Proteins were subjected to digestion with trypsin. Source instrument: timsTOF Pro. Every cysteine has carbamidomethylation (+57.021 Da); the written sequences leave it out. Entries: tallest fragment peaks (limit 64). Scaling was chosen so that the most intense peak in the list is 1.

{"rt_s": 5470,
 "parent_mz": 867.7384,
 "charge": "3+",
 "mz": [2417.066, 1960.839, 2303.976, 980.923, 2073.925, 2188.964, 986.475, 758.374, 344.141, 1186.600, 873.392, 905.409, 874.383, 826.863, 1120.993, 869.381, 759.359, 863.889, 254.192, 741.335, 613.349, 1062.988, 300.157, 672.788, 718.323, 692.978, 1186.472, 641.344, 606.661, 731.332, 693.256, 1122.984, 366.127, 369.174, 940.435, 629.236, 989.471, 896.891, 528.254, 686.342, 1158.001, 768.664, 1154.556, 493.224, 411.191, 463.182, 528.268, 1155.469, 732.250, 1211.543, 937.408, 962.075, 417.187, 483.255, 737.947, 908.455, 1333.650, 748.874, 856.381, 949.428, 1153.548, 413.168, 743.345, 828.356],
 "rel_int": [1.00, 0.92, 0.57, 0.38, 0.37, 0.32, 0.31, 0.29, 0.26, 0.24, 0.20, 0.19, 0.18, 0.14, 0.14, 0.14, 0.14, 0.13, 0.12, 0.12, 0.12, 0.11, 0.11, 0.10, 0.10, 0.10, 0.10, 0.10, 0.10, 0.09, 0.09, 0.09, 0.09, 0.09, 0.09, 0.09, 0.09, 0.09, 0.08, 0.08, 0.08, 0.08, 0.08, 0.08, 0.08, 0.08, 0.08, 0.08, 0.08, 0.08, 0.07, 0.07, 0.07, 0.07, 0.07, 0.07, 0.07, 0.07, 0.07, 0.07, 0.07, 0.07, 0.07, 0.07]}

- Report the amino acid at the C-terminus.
  Arginine, R.

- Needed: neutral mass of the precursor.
  2600.193 Da, calculated as (m/z − 1.00728) × 3.

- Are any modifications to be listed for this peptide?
  Affirmative: oxidation on M8.

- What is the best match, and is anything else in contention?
  AILDDLSM(+15.99)DDYFSIIDFNHNAR, confident, 99%

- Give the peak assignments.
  [(2417.07, "y20"), (1960.84, "y16"), (2303.98, "y19"), (980.92, "y16²⁺"), (2073.93, "y17"), (2188.96, "y18"), (986.48, "y8"), (758.37, "y6"), (344.14, "internal LDD"), (1186.60, "y10"), (873.39, "y7"), (905.41, "y15-CH4SO²⁺"), (863.89, "y14²⁺"), (741.34, "y6-NH3"), (613.35, "a6"), (641.34, "b6"), (768.66, "y19³⁺"), (463.18, "internal DLSM(+15.99)"), (528.27, "b5"), (937.41, "y15²⁺"), (1333.65, "y11"), (748.87, "y12²⁺")]